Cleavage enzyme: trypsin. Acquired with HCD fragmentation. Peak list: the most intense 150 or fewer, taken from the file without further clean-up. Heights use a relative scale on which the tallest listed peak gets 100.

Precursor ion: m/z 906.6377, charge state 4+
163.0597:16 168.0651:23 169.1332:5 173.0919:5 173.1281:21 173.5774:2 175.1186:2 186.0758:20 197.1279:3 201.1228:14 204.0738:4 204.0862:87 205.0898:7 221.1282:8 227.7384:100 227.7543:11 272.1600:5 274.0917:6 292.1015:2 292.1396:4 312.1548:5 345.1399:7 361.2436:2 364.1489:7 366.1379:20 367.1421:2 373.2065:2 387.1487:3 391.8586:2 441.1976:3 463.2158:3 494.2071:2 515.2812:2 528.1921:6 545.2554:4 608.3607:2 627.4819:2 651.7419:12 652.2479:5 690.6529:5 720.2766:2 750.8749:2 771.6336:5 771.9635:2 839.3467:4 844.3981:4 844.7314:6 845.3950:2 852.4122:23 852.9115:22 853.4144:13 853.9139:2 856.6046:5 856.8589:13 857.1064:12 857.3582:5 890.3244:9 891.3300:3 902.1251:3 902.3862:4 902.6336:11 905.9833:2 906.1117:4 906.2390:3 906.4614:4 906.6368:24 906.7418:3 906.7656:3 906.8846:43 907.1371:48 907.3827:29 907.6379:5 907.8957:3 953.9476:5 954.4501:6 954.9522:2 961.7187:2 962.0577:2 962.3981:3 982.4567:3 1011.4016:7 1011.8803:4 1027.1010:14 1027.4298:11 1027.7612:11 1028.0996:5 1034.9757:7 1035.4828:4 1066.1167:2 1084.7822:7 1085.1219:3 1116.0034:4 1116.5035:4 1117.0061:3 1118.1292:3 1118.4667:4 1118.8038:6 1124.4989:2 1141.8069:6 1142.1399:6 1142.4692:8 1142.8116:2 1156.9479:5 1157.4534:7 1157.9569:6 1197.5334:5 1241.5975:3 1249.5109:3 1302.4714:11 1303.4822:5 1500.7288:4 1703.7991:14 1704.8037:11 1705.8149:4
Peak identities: 907.1371 -> precursor++++ 13C2 | 906.8846 -> precursor++++ 13C | 907.3827 -> precursor++++ 13C3 | 906.6368 -> precursor++++ | 173.1281 -> a2+ | 1027.1010 -> y27+++ | 201.1228 -> b2+ | 856.8589 -> y31++++ 13C | 857.1064 -> y31++++ 13C2 | 651.7419 -> y10++ | 1302.4714 -> y10+ | 1027.7612 -> y27+++ 13C2 | 902.6336 -> precursor-NH3++++ 13C | 1027.4298 -> y27+++ 13C | 890.3244 -> y6+ | 1142.4692 -> y31+++ 13C2 | 1157.4534 -> y19++ 13C | 345.1399 -> int(QDT) | 1157.9569 -> y19++ 13C2 | 1118.8038 -> y30+++ 13C2 | 1141.8069 -> y31+++ | 1142.1399 -> y31+++ 13C | 312.1548 -> int(DPV) | 1156.9479 -> y19++ | 272.1600 -> b3+ | 856.6046 -> y31++++ | 857.3582 -> y31++++ 13C3 | 1028.0996 -> y27+++ 13C3 | 652.2479 -> y10++ 13C | 771.6336 -> y19+++ | 1303.4822 -> y10+ 13C | 902.3862 -> precursor-NH3++++ | 1118.4667 -> y30+++ 13C | 292.1396 -> int(PGH) | 545.2554 -> b6+ | 891.3300 -> y6+ 13C | 1118.1292 -> y30+++ | 902.1251 -> precursor-H2O++++ | 962.3981 -> y25+++ 13C2 | 441.1976 -> int(PVDE) | 387.1487 -> int(DEAA) | 1142.8116 -> y31+++ 13C3 | 961.7187 -> y25+++ | 175.1186 -> y1+ | 373.2065 -> b4+ | 720.2766 -> y17+++ | 771.9635 -> y19+++ 13C | 962.0577 -> y25+++ 13C
ID: TVATGDPVDEAAALPGHPQDTYDPEADHEC[+57.0215]C[+57.0215]ER
Confidence in the match: fairly confident, 90%
Modifications: carbamidomethylation on C30 and carbamidomethylation on C31
Chemical formula: C149H223N43O59S2
Error: +0.1 ppm
Bonds covered: 10 of 32
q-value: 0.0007
Precursor neutral mass: 3622.522 Da